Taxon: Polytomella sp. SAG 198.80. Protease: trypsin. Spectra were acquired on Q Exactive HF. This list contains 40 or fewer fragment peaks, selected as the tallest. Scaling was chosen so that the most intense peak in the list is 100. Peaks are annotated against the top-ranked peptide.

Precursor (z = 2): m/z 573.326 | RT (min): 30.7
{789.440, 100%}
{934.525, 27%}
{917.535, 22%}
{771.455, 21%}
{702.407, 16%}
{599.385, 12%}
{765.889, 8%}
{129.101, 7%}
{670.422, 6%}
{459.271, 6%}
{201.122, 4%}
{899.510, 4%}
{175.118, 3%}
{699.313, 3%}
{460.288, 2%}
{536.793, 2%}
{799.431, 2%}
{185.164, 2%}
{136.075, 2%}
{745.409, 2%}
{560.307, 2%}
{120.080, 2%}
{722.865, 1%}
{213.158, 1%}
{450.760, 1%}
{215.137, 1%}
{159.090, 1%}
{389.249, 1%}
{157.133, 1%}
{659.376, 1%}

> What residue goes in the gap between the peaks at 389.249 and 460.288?
The peaks are 71.039 apart, matching alanine (A) with residue mass 71.037.

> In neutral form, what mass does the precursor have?
In daltons, 1144.637, from (m/z − 1.00728) × 2.

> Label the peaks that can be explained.
y1 at 175.118, y3 at 389.249, y4 at 460.288, y6 at 702.407, y7 at 789.440, y8 at 917.535, y8(2+) at 459.271, y8-NH3(2+) at 450.760, a2 at 201.122, internal TL at 215.137

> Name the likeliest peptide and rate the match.
DLKSELATLR (0.99)

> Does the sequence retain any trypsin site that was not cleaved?
Yes, 1; the enzyme did not cut after K3.

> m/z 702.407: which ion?
m/z 702.407, ion y6, the last 6 residues (ELATLR), charge 1+.

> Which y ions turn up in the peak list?
y1, y3, y4, y6, y7 and y8.